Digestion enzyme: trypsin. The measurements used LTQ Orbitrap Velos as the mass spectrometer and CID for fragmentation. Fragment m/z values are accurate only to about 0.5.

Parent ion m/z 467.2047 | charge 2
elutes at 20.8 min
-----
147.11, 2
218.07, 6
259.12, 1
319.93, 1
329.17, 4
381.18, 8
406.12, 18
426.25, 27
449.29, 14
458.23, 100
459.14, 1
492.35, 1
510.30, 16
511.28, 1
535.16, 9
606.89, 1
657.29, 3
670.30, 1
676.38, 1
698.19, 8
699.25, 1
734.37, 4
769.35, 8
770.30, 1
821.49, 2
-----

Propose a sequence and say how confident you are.
EFM(ox)EYAK (confident, 99%)

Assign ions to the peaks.
147.11 y1
218.07 y2
259.12 b2-H2O
329.17 y5²⁺
381.18 y3
406.12 b3-H2O
458.23 precursor-H2O²⁺
510.30 y4
511.28 y4 iso1
535.16 b4-H2O
657.29 y5
698.19 b5-H2O
769.35 b6-H2O

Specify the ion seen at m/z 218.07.
m/z 218.07 represents y2, namely the last 2 residues (AK), charge 1+.

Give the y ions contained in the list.
y1, y2, y3, y4 and y5.

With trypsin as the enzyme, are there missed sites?
Missed sites: 0.

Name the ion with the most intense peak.
The signal at m/z 458.23 corresponds to precursor-H2O²⁺, namely the whole peptide after loss of water.